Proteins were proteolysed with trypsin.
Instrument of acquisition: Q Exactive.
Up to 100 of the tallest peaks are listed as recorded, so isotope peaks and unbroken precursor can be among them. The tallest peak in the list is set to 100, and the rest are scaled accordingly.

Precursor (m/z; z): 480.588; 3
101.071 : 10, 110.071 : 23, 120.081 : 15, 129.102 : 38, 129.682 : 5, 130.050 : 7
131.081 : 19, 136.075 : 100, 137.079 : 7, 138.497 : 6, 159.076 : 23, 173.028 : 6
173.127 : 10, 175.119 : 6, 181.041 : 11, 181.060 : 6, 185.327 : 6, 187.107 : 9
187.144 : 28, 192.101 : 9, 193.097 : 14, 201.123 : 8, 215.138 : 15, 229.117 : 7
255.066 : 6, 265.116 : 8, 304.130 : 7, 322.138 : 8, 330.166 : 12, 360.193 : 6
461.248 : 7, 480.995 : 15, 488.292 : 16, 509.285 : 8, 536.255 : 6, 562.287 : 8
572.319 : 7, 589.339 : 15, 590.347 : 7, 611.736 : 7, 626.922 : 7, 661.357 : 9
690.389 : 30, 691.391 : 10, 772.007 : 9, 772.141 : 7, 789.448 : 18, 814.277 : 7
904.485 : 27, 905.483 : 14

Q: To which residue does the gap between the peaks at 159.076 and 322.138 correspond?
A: Measured gap 163.062 versus residue mass 163.063: a match to tyrosine (Y).

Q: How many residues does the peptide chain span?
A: The peptide has 13 residues.

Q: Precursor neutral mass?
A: Evaluating 3 × (m/z − 1.00728) gives 1438.742 Da.

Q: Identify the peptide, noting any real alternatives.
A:
1. TGYTLDVTTGQRK | 99%

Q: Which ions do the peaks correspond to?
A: [(101.07, "Q immonium"), (129.10, "y(1)-H2O+"), (131.08, "a(2)+"), (136.08, "Y immonium"), (137.08, "Y immonium isotope"), (159.08, "b(2)+"), (173.13, "VT-CO internal"), (187.14, "TL-CO internal"), (201.12, "VT internal"), (215.14, "TL internal"), (229.12, "LD internal"), (265.12, "YT internal"), (304.13, "b(3)-H2O+"), (322.14, "b(3)+"), (330.17, "TLD internal"), (488.29, "y(4)+"), (509.29, "y(9)++"), (572.32, "y(5)-NH3+"), (589.34, "y(5)+"), (590.35, "y(5)+ isotope"), (690.39, "y(6)+"), (691.39, "y(6)+ isotope"), (789.45, "y(7)+"), (904.49, "y(8)+"), (905.48, "y(8)+ isotope")]

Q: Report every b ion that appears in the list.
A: b2 and b3.

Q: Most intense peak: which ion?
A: m/z 136.075 represents Y immonium, namely the immonium ion of tyrosine.